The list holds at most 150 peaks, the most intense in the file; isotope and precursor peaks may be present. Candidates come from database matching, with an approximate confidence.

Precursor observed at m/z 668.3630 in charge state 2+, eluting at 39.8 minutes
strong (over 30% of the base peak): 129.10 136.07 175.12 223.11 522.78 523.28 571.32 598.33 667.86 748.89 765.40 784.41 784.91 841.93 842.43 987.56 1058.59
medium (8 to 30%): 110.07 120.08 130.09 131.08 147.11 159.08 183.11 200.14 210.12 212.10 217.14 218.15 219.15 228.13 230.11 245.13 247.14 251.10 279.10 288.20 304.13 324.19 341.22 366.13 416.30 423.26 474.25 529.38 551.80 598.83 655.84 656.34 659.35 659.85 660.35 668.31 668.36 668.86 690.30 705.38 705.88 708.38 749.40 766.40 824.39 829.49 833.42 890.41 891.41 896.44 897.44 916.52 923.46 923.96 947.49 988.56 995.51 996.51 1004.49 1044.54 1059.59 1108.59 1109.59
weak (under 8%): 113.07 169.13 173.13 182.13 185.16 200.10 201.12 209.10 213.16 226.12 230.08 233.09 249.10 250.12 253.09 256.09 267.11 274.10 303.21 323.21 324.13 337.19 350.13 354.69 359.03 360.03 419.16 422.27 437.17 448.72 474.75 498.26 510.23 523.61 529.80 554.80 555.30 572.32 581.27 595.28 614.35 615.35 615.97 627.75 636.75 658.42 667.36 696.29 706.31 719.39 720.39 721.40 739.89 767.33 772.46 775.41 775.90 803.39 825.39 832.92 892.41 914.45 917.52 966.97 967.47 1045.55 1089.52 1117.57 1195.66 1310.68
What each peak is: 175.12 [y1+ +R] | 288.20 [y2+ +I] | 708.38 [y6+] | 354.69 [y6++] | 896.44 [y8+ +MG] | 448.72 [y8++] | 995.51 [y9+ +V] | 498.26 [y9++] | 1108.59 [y10+ +I] | 554.80 [y10++] | 228.13 [b2+ +QV] | 341.22 [b3+ +I] | 765.40 [b7+] | 210.12 [b2-H2O+] | 323.21 [b3-H2O+] | 324.19 [b3-NH3+] | 422.27 [b4-H2O+] | 423.26 [b4-NH3+] | 200.14 [a2+] | 659.35 [parent-H2O++] | 659.85 [parent-NH3++] | 668.36 [parent++] | 110.07 [imm. H] | 555.30 [y10++ iso1] | 660.35 [parent-NH3++ iso1] | 766.40 [b7+ iso1] | 897.44 [y8+ iso1] | 996.51 [y9+ iso1] | 1109.59 [y10+ iso1]
Ranking:
1) QVIVMGHPGEIR - 99%
Molecular formula: C58H98N18O16S
Calculated mass: 1334.7129 Da
Share of listed intensity explained: 20%
Backbone bonds with an ion: 7 of 11
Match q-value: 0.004
Measured neutral mass: 1334.711 Da
Termini: one end was not made by the enzyme
Stretches of unproven order: Q1-V2, M5-G6, P8-E10

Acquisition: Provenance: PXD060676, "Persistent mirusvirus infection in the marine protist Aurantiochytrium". Conditions of this sample: organism: Aurantiochytrium limacinum; strain: ATCC MYA-1381. The protease used was trypsin. Acquired on Orbitrap Fusion Lumos with HCD.